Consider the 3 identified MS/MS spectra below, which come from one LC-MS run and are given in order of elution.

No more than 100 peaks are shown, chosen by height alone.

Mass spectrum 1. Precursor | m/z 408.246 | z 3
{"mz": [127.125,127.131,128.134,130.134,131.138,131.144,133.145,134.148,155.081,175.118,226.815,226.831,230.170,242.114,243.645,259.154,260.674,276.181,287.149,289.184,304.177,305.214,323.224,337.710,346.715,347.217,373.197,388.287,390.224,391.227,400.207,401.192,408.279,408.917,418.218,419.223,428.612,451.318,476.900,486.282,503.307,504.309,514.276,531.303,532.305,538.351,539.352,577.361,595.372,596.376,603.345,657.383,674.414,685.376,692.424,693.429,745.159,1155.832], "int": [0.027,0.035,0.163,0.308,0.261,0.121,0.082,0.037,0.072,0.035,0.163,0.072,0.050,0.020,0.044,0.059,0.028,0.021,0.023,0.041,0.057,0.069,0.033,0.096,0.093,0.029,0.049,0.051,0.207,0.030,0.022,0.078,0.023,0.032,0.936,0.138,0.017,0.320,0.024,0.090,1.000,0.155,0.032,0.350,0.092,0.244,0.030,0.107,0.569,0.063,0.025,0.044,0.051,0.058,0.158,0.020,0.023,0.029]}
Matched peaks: 503.307 a(4), 418.218 b(3), 595.372 y(3), 531.303 b(4), 451.318 y(1), 130.134 reporter, 131.138 reporter, 538.351 y(2), 390.224 a(3), 128.134 reporter, 692.424 y(4), 504.309 a(4) 13C, 419.223 b(3) 13C, 131.144 reporter, 577.361 y(3)-H2O, 337.710 y(4)-H2O²⁺, 346.715 y(4)²⁺, 532.305 b(4) 13C, 133.145 reporter, 401.192 b(3)-NH3, 155.081 internal PG, 305.214 cleaved tag, 596.376 y(3) 13C, 685.376 b(6), 304.177 b(2), 674.414 y(4)-H2O, 657.383 a(6), 289.184 y(3)-H2O²⁺, 134.148 reporter, 127.131 reporter, 514.276 b(4)-NH3, 539.352 y(2) 13C, 391.227 a(3) 13C, 347.217 y(4)²⁺ 13C, 260.674 y(2)-H2O²⁺, 127.125 reporter, 287.149 b(2)-NH3, 400.207 b(3)-H2O, 276.181 a(2), 693.429 y(4) 13C, 242.114 internal PGS
Candidate peptides:
#1 RFNIPGSK[TMTpro] (confidence 99%)
Precursor neutral mass: 1221.716 Da

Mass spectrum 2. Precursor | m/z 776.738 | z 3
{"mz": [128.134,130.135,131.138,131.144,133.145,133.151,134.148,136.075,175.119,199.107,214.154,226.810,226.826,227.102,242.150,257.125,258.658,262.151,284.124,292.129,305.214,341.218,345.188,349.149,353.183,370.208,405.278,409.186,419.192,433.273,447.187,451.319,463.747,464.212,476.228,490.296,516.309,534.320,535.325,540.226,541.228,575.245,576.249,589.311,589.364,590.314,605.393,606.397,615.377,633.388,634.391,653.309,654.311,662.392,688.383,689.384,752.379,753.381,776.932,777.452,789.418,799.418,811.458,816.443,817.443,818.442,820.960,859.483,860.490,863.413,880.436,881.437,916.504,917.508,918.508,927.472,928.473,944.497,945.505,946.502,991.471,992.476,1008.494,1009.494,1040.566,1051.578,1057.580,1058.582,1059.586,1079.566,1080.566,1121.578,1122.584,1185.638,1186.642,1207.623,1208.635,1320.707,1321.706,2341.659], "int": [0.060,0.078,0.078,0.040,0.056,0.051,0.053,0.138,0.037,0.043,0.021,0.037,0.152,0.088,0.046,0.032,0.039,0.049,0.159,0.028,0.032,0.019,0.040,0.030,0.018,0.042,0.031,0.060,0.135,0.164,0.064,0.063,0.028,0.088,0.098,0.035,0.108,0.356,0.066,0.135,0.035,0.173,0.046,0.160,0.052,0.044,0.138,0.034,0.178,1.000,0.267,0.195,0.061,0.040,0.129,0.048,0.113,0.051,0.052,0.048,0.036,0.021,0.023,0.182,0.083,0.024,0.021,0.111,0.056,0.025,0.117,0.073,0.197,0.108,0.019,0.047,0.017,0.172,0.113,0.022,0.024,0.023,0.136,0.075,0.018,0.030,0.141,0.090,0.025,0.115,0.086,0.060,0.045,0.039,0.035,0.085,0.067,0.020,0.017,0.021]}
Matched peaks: 633.388 b(3), 534.320 b(2), 634.391 b(3) 13C, 916.504 b(6), 653.309 y(5), 816.443 y(7)-CH4SO, 615.377 b(3)-H2O, 575.245 internal PEGYQ, 944.497 y(8)-CH4SO, 433.273 b(1), 589.311 y(5)-CH4SO, 284.124 internal PEG, 1057.580 y(9)-CH4SO, 605.393 a(3), 136.075 Y immonium, 1008.494 y(8), 540.226 y(4), 688.383 y(6)-CH4SO, 880.436 y(7), 1079.566 b(7), 752.379 y(6), 945.505 y(8)-CH4SO 13C, 859.483 b(5), 516.309 b(2)-H2O, 917.508 b(6) 13C, 476.228 y(4)-CH4SO, 1058.582 y(9)-CH4SO 13C, 227.102 internal PE, 1080.566 b(7) 13C, 1207.623 b(8), 817.443 y(7)-CH4SO 13C, 131.138 reporter, 130.135 reporter, 1009.494 y(8) 13C, 881.437 y(7) 13C, 1208.635 b(8) 13C, 535.325 b(2) 13C, 447.187 internal PEGY, 654.311 y(5) 13C, 1121.578 y(9), 409.186 y(3), 128.134 reporter, 133.145 reporter, 860.490 b(5) 13C, 134.148 reporter, 133.151 reporter, 753.381 y(6) 13C, 262.151 y(2), 689.384 y(6)-CH4SO 13C, 242.150 internal QL, 576.249 internal PEGYQ 13C, 1122.584 y(9) 13C, 590.314 y(5)-CH4SO 13C, 199.107 internal PE-CO, 370.208 internal QLQ, 131.144 reporter, 345.188 y(3)-CH4SO, 1185.638 y(10)-CH4SO, 175.119 y(1), 1186.642 y(10)-CH4SO 13C, 541.228 y(4) 13C, 606.397 a(3) 13C, 257.125 internal QQ, 305.214 cleaved tag, 405.278 a(1), 1051.578 a(7), 349.149 internal GYQ, 292.129 internal YQ, 1059.586 y(9)-CH4SO 13C2, 863.413 y(7)-NH3, 991.471 y(8)-NH3, 818.442 y(7)-CH4SO 13C2, 992.476 y(8)-NH3 13C, 946.502 y(8)-CH4SO 13C2, 214.154 internal QL-CO, 1320.707 b(9), 918.508 b(6) 13C2, 341.218 internal QVL, 1321.706 b(9) 13C
Candidate peptides:
#1 [TMTpro]-QTVPEGYQLQQVLMM[Oxidation]SR (confidence 98%)
Precursor neutral mass: 2327.192 Da
Termini: one end was not made by the enzyme

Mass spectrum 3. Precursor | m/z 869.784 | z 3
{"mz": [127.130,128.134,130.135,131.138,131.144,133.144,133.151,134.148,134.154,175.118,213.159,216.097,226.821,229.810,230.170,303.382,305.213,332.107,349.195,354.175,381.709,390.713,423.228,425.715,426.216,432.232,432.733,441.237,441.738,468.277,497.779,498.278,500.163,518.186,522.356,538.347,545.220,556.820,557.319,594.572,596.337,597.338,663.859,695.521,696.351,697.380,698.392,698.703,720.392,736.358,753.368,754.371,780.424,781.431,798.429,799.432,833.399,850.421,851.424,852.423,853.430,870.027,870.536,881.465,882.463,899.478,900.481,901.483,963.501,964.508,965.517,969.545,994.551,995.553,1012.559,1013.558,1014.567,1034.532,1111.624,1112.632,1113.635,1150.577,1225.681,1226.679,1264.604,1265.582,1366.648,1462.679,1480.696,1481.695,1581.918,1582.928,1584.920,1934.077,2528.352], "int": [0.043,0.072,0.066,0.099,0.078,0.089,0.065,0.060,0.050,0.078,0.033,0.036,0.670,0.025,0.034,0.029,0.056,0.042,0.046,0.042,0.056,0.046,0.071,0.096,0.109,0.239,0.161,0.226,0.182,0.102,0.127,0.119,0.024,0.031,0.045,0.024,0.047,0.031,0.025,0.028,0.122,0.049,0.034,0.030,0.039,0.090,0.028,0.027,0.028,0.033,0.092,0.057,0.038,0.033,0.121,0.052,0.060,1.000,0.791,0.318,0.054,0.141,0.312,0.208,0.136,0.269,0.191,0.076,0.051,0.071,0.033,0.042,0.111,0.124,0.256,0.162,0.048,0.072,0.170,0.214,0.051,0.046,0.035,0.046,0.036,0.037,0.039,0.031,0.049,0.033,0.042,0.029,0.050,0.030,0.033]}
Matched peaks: 899.478 b(5), 1012.559 b(6), 1112.632 b(7) 13C, 881.465 b(5)-H2O, 900.481 b(5) 13C, 1111.624 b(7), 1013.558 b(6) 13C, 882.463 b(5)-H2O 13C, 995.553 b(6)-H2O 13C, 596.337 b(2), 798.429 b(4), 994.551 b(6)-H2O, 468.277 b(1), 131.138 reporter, 753.368 y(7), 697.380 b(3), 133.144 reporter, 131.144 reporter, 175.118 y(1), 901.483 b(5) 13C2, 128.134 reporter, 130.135 reporter, 133.151 reporter, 134.148 reporter, 754.371 y(7) 13C, 305.213 cleaved tag, 799.432 b(4) 13C, 1113.635 b(7) 13C2, 134.154 reporter, 597.338 b(2) 13C, 1014.567 b(6) 13C2, 1226.679 b(8) 13C, 127.130 reporter, 332.107 internal TDD, 696.351 y(6), 780.424 b(4)-H2O, 1225.681 b(8), 781.431 b(4)-H2O 13C
Candidate peptides:
#1 [TMTpro]-YQTTTIVNTDDAIP[Oxidation]GSGMFVR at M+1 (confidence 85%)
Precursor neutral mass: 2606.330 Da (M+1 peak)

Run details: The proteins were cleaved with trypsin. Mass spectrometer: Orbitrap Fusion Lumos.